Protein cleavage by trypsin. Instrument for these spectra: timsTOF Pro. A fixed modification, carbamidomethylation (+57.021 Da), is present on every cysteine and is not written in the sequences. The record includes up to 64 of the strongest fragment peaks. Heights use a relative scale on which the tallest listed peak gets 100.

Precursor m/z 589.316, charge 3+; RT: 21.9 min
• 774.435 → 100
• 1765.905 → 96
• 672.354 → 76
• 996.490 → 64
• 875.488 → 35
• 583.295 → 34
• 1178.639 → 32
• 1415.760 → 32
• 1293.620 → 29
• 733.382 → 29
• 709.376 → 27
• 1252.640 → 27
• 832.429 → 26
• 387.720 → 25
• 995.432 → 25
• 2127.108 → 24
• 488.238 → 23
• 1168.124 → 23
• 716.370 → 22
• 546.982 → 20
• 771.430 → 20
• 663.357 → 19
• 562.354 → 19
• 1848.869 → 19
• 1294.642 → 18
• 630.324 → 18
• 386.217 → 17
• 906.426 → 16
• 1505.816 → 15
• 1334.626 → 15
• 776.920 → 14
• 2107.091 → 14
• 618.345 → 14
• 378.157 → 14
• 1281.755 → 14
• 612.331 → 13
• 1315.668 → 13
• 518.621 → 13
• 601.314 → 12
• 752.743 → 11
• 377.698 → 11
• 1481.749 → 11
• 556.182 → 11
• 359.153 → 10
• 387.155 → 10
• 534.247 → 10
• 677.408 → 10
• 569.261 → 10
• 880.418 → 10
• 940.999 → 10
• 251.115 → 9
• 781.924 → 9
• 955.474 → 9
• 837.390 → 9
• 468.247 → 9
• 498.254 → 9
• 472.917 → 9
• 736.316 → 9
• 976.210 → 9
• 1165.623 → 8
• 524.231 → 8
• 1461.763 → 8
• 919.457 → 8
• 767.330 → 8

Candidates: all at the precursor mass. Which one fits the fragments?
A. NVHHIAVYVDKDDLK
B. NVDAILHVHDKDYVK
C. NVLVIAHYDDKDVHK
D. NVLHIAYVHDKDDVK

A, that is, NVHHIAVYVDKDDLK.

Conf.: 0.99
Peak assignments: 672.354 b6, 1415.760 y12, 733.382 y6, 832.429 y7, 488.238 b4, 771.430 b7, 630.324 b11-NH3^2, 386.217 b7^2, 776.920 y13^2, 618.345 y5, 601.314 b5, 377.698 b7-NH3^2, 498.254 y8^2, 1165.623 y10